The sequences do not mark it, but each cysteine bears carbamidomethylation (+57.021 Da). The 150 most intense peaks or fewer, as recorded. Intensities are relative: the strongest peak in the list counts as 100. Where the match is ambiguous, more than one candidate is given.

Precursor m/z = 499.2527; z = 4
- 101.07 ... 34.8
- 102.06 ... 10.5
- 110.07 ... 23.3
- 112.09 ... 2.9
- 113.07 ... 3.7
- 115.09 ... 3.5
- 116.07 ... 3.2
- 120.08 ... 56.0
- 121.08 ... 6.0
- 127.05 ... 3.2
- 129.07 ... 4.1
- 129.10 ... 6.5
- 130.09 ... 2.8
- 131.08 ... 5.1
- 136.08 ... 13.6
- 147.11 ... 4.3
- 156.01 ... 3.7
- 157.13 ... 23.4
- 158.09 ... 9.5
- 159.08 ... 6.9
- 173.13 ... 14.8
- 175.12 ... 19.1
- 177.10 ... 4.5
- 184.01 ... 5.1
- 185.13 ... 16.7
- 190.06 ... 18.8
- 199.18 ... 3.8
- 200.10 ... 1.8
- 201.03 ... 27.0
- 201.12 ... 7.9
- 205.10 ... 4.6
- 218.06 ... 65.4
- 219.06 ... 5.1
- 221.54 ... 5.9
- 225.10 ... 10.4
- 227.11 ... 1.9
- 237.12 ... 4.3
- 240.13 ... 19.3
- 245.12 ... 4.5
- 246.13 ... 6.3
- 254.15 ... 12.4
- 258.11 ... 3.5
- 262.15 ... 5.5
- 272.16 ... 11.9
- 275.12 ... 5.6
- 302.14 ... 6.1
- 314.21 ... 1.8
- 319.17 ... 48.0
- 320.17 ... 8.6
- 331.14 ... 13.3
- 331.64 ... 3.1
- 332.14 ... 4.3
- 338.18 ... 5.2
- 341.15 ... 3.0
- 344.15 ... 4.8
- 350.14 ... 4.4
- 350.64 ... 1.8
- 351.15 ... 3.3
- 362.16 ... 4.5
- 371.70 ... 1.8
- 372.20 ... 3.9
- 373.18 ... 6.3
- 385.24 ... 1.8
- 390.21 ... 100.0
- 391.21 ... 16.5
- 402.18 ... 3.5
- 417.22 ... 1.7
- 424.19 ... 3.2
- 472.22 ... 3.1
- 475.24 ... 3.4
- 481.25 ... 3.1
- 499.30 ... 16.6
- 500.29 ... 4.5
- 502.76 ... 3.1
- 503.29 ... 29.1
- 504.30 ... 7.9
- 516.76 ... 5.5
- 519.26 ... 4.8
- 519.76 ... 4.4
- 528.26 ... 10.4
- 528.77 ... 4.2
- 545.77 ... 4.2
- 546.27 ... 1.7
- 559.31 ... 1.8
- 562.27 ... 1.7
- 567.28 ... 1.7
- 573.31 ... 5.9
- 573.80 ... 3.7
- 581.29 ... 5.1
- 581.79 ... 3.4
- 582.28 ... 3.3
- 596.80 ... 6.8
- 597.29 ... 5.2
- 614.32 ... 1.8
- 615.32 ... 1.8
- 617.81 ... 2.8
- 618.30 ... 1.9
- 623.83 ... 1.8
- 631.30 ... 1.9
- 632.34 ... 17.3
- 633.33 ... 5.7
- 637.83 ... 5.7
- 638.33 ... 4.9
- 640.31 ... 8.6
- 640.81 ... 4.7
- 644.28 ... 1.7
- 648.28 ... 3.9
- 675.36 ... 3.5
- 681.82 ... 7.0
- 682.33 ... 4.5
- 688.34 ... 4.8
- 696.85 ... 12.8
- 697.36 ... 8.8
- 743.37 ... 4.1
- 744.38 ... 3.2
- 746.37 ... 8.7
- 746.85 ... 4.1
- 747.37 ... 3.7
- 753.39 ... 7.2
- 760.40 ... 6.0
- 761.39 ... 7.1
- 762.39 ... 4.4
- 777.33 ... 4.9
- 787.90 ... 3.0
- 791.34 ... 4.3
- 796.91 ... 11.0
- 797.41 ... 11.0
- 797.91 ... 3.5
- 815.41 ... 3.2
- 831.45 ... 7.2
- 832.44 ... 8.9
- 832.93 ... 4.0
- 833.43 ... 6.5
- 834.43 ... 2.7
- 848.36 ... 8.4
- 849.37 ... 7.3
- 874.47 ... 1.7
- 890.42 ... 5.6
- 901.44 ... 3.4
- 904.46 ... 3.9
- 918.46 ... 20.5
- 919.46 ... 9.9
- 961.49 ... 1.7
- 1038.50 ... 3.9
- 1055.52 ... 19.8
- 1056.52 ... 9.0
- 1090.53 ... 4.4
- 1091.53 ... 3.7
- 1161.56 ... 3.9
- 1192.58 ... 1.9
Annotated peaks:
175.12,y1
262.15,y2
319.17,y3
390.21,y4
503.29,y5
632.34,y6
918.46,y9
1055.52,y10
528.26,y10(2+)
1192.58,y11
596.80,y11(2+)
640.31,y12(2+)
696.85,y13(2+)
753.39,y14(2+)
796.91,y15(2+)
832.44,y16(2+)
218.06,b2
331.14,b3
402.18,b4
617.81,b12(2+)
158.09,y1-NH3
245.12,y2-NH3
302.14,y3-NH3
372.20,y4-H2O
373.18,y4-NH3
614.32,y6-H2O
615.32,y6-NH3
743.37,y7-NH3
371.70,y7-H2O(2+)
901.44,y9-NH3
1038.50,y10-NH3
519.26,y10-H2O(2+)
631.30,y12-H2O(2+)
688.34,y13-NH3(2+)
787.90,y15-H2O(2+)
190.06,a2
129.07,internal AG
131.08,internal AS-CO
157.13,internal LA-CO
159.08,internal AS
173.13,internal SL-CO
185.13,internal LA
200.10,internal AQ
201.12,internal SL
225.10,internal SH
254.15,internal LAS-H2O
258.11,internal QE
272.16,internal LAS
275.12,internal HH
314.21,internal SLL
320.17,internal LSH-H2O
338.18,internal LSH
344.15,internal SHH-H2O
362.16,internal SHH
385.24,internal LASL
424.19,internal HSAQ
101.07,immonium Q
102.06,immonium E
110.07,immonium H
112.09,immonium R-NH3
219.06,b2 iso1
332.14,b3 iso1
391.21,y4 iso1
504.30,y5 iso1
519.76,y10-H2O(2+) iso1
528.77,y10(2+) iso1
597.29,y11(2+) iso1
633.33,y6 iso1
640.81,y12(2+) iso1
697.36,y13(2+) iso1
744.38,y7-NH3 iso1
797.41,y15(2+) iso1
797.91,y15(2+) iso2
919.46,y9 iso1
1056.52,y10 iso1
Leading candidate: GCLASLLSHHSAQELAGSR
Chance of being right: 0.99
PTMs: only the fixed ones; Elemental formula: C82H136N28O28S; Theoretical neutral mass: 1992.9800 Da; Precursor mass error: +0.9 ppm; Explained intensity: 66%; Protein match: Hydroxymethylglutaryl-CoA synthase, mitochondrial (HMGCS2, P54868); Protein positions: 388-406; Species: Homo sapiens; Observed mass: 1992.982 Da; Stretches of unproven order: G1-C2, S11-A12

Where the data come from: The sample derives from Homo sapiens. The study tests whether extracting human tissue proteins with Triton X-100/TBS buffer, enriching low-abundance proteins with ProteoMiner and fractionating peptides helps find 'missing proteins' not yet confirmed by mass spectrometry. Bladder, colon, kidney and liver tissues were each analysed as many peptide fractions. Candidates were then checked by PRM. Experimental condition: material: liver tissue; method: LC-MS/MS, Q Exactive HF. For these spectra the fragmentation method was HCD.